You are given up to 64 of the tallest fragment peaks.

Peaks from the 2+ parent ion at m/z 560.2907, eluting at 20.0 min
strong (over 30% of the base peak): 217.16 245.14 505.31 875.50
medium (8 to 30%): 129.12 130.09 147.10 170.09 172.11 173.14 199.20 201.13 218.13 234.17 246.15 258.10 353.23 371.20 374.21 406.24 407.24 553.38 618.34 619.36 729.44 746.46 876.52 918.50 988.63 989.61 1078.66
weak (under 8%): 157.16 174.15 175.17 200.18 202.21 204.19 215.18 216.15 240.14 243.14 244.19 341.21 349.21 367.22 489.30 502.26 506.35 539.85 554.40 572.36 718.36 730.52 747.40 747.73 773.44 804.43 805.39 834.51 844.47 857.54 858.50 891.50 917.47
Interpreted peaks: y1 +K at 147.10; y2 +S at 234.17; y3 +D at 349.21; y4 +G at 406.24; y5 +V at 505.31; y6 +L at 618.34; y7 +Q at 746.46; y8 +E at 875.50; y9 +L at 988.63; b2 +ML at 245.14; b3 +E at 374.21; b4 +Q at 502.26; y1-H2O at 129.12; y7-NH3 at 729.44; y8-H2O at 857.54; a2 at 217.16; y4 13C at 407.24; y5 13C at 506.35; y6 13C at 619.36; y7-NH3 13C at 730.52; y7 13C at 747.40; y8 13C at 876.52; y9 13C at 989.61
Proposed sequence: MLEQLVGDSK (99%)
Molecular formula: C47H82N12O17S
Calculated mass: 1118.5642 Da
Precursor error: +2.4 ppm
Matched intensity: 59%
Bonds covered: 9 of 9
From protein: Radical SAM domain protein (Nmar_0742, A9A4E9)
Protein positions: 1-10
Protein's organism: Nitrosopumilus maritimus
Observed mass: 1118.567 Da

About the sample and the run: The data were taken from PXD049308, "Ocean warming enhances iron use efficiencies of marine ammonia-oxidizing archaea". The sample was sourced from Nitrosopumilus maritimus SCM1. The sample: strain: SCM1; material: whole cells; medium: trace metal clean medium with 1 mM ammonia. Protease used: trypsin. Acquisition was done on Orbitrap Fusion. MS2 resolution: low (0.5 m/z tolerance).